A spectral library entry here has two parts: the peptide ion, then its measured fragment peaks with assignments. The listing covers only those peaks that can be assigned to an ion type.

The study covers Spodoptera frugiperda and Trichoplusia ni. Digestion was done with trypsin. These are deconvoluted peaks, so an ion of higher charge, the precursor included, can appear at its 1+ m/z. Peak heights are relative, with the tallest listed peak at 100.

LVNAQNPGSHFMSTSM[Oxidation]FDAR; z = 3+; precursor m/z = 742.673
175.119; 8 <y1+> / 185.165; 100 <a2+> / 186.087; 14 <NA internal>
213.160; 34 <b2+> / 246.156; 63 <y2+> / 314.147; 15 <NAQ internal>
327.203; 22 <b3+> / 818.866; 7 <y15-CH4SO++> / 843.358; 7 <y7+>
850.862; 15 <y15++> / 866.403; 17 <y8-CH4SO+> / 914.889; 8 <y16++>
930.406; 25 <y8+> / 950.416; 18 <y17++> / 997.437; 22 <y9-CH4SO+>
1007.430; 37 <y18++> / 1061.439; 34 <y9+> / 1144.509; 23 <y10-CH4SO+>
1208.505; 28 <y10+> / 1281.567; 7 <y11-CH4SO+> / 1522.681; 78 <y14-CH4SO+>
1586.678; 17 <y14+> / 1811.763; 21 <y16-NH3+>
Assignment confidence: very high, 99%